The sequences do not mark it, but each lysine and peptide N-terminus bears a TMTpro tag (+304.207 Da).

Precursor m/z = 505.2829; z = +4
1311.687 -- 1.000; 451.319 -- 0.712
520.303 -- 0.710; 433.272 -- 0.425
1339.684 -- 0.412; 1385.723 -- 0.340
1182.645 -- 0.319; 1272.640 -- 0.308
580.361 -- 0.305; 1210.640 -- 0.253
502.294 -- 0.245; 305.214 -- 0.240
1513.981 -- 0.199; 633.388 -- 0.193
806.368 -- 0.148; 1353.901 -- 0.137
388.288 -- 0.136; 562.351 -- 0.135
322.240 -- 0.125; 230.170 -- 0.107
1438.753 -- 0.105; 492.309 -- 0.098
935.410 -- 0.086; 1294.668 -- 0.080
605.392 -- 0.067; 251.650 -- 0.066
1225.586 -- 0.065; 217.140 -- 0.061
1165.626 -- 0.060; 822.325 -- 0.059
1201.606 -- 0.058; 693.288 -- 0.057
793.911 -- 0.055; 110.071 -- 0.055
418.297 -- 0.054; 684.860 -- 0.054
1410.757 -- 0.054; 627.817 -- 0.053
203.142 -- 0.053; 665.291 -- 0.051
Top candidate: QSILAIQNEVEK + a calcium ion in place of two protons (+37.947 Da) (site open), probability 90%
Protein match: Alpha-actinin-2 (Actn2, Q9JI91); Residues: 573-584; Species: Mus musculus; Precursor neutral mass: 2017.102 Da
Annotated peaks:
y1: 451.319
y2: 580.361
y7: 1201.606
y8: 1272.640
y9: 1385.723
b1: 433.272
b2: 520.303
b3: 633.388
b9: 1339.684
b10: 1438.753
y2-H2O: 562.351
y8-H2O^2+: 627.817
b2-H2O: 502.294
a2: 492.309
a3: 605.392
a9: 1311.687
a10: 1410.757
whole tag: 305.214

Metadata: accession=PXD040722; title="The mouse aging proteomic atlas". Taxonomy: Mus musculus. Recorded for this sample: strain: C57BL/6J; genotype: wild type; mixed in run: ages 6, 15, 24 and 30 months. Proteolysis: trypsin. Mass spectrometer used: Orbitrap Fusion Lumos.